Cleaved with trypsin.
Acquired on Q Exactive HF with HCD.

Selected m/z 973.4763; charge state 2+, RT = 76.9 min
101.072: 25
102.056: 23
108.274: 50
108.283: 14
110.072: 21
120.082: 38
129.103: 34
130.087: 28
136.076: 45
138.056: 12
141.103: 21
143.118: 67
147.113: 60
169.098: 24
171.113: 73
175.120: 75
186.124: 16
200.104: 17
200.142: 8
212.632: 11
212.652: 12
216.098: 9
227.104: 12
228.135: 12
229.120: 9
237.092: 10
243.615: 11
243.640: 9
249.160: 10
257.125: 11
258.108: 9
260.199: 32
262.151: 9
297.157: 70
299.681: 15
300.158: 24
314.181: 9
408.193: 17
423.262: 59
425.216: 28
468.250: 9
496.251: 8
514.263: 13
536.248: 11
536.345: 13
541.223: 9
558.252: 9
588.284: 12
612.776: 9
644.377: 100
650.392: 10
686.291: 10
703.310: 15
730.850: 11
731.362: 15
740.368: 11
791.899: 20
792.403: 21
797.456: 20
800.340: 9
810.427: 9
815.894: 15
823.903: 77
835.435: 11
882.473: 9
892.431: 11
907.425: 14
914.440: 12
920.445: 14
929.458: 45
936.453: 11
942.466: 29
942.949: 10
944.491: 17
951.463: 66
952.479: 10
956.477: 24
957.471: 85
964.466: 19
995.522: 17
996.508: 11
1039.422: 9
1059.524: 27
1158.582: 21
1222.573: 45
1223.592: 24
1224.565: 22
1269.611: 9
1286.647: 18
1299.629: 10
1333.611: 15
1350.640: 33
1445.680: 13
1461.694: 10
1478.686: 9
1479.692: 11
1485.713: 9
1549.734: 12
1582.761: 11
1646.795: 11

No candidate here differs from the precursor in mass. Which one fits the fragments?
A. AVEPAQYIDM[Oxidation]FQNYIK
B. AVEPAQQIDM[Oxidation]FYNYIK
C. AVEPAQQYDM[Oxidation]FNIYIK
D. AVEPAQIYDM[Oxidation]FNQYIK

Selected: C, AVEPAQQYDM[Oxidation]FNIYIK. Matched b and y ions: 11 for A, 13 for B, 17 for C and 11 for D.

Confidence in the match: firm, 99%
Ions assigned:
823.90,y13^2
171.11,b2
297.16,int(PAQ)
143.12,a2
147.11,y1
423.26,y3
929.46,y15-17^2
1222.57,y9
136.08,imm Y
120.08,imm F
129.10,y1-18
1350.64,y10
260.20,y2
425.22,int(PAQQ)
130.09,y1-17
1059.52,y8
101.07,imm Q
300.16,b3
102.06,imm E
1158.58,y9-64
792.40,y13-64^2 isotope
791.90,y13-64^2
797.46,y6
964.47,precursor-18^2
1286.65,y10-64
944.49,y7
995.52,y8-64
703.31,int(PAQQYD)
1333.61,y10-17
536.35,y4
588.28,int(PAQQY)
1549.73,y12
1646.80,y13
1479.69,y11 isotope
730.85,y11-18^2
650.39,y5
1461.69,y11-17
468.25,b5
1478.69,y11